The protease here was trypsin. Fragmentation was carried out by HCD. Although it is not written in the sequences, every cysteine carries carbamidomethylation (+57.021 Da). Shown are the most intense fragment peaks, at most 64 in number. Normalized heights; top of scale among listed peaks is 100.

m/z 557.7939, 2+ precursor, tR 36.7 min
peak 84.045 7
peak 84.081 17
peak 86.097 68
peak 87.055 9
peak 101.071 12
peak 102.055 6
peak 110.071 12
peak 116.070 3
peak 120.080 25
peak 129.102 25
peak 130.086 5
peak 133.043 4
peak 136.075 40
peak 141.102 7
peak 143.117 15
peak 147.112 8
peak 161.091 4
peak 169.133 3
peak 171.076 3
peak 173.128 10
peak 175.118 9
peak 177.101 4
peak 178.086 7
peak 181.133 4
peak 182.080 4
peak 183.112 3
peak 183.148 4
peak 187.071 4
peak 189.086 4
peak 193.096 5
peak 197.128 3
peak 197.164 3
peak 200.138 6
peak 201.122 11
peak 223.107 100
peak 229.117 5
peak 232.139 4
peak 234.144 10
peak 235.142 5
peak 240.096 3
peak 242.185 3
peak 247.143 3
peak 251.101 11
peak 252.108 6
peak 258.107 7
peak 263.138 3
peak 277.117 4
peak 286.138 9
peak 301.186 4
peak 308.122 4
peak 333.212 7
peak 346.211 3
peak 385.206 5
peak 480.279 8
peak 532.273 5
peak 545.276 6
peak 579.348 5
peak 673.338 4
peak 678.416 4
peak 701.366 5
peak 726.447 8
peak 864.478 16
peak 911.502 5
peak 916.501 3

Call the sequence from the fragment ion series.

The precursor has m/z 557.7939 and charge 2+, which gives a neutral mass of 1113.573 Da.

With water plus a proton (19.018) as the starting point, the y ladder from the C-terminus reads:
y1 147.112: +128.094 = K
y2 234.144: +87.032 = S
y3 333.212: +99.068 = V
y4 480.279: +147.067 = F
y5 579.348: +99.069 = V
y6 678.416: +99.068 = V
y ion 864.478: +186.062 = a gap that could be W, or A + D, or E + G
From the last y ion up to MH+: 250.10 = a gap that could be S + Y

The b series goes from the N-terminus, and its starting value is a proton (1.007):
b2 251.101: +250.094 = a gap that could be S + Y
b3 308.122: +57.021 = G

Given the precursor mass, the b ion at 308.122 and the y ion at 678.416 break bonds that are 129.05 apart: E

Putting the steps together: (250.094 Da)GEVVFVSK. This is not a full sequence.

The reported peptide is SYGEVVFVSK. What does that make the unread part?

250.094 Da is SY, whose residues add up to 250.095.
Whole peptide: calculated 1113.571 Da, measured 1113.573.

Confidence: 99%
Ions assigned: [(147.112, "y1"), (234.144, "y2"), (333.212, "y3"), (480.279, "y4"), (579.348, "y5"), (678.416, "y6"), (864.478, "y8"), (251.101, "b2"), (308.122, "b3"), (129.102, "y1-H2O"), (130.086, "y1-NH3"), (223.107, "a2"), (286.138, "GEV internal"), (346.211, "VVF internal"), (385.206, "GEVV internal"), (84.045, "imm E-H2O"), (84.081, "imm K-NH3"), (102.055, "imm E"), (120.080, "imm F"), (136.075, "imm Y")]